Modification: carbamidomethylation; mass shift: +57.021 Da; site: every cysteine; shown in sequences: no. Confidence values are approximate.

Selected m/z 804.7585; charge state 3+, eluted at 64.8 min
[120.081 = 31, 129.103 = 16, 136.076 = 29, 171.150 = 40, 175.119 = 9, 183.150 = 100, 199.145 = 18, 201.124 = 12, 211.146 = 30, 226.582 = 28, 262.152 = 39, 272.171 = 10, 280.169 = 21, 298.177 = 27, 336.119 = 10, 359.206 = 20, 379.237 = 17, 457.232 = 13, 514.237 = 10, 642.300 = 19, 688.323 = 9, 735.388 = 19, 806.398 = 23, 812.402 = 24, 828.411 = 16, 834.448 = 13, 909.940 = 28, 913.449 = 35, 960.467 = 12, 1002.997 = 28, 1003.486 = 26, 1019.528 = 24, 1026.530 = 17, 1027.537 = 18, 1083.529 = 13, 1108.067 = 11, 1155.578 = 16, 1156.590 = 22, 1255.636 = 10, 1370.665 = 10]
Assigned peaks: imm(Y) (136.076), a2 (171.150), y1 (175.119), b2 (199.145), y2 (262.152), int. PIS-H2O (280.169), int. PIS (298.177), int. YGD (336.119), y8++ (457.232), y4 (514.237), y5 (642.300), y7 (812.402), y8 (913.449), y9 (1026.530), y9 M+1 (1027.537), y10 (1155.578), y10 M+1 (1156.590)
Peptide matches:
1. VVPISVYGDLDVEITGIQHDSR (90%)
Elemental formula: C106H170N28O36; Error: +8.5 ppm; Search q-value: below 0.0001; Residues whose order the peaks leave open: P3-V12, G16-I17, H19-D20

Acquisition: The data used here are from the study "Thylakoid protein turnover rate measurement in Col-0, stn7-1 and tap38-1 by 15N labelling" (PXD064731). Sample: Arabidopsis thaliana. The sample: strain: Col-0; genotype: wild type; treatment: 15N metabolic labelling. The proteins had been digested by trypsin. These are HCD spectra acquired on Orbitrap Exploris 240.